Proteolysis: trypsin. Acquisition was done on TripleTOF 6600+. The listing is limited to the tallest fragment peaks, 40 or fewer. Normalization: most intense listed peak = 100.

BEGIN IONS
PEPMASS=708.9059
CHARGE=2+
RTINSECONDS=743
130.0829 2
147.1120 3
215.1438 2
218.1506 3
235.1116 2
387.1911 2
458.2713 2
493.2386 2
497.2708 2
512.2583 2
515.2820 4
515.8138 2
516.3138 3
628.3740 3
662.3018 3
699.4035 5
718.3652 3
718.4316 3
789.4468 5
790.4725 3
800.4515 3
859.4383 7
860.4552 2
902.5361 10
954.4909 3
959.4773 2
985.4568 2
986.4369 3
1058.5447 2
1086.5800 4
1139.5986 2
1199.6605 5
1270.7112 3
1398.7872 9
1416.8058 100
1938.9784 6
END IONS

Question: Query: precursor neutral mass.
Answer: 1415.797 Da, found by subtracting 1.00728 from the m/z and multiplying the difference by 2.

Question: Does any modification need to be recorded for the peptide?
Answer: No, there is none to report.

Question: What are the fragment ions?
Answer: 147.1120: y1 +K; 218.1506: y2 +A; 516.3138: y5 +ANI; 789.4468: y8 +ATT; 902.5361: y9 +L; 515.8138: y10²⁺ +K; 387.1911: b4; 515.2820: b5 +K; 628.3740: b6 +L; 699.4035: b7 +A; 800.4515: b8 +T; 1086.5800: b11 +TAN; 1199.6605: b12 +I; 1270.7112: b13 +A; 497.2708: b5-H2O; 1416.8058: prec

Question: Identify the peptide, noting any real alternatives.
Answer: IGTDKLATTANIAK
Estimated probability: 0.99

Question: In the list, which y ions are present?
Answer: y1, y2, y5, y8, y9 and y10.

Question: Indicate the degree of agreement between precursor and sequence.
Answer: The theoretical m/z is 708.9065, which gives an error of -0.8 ppm.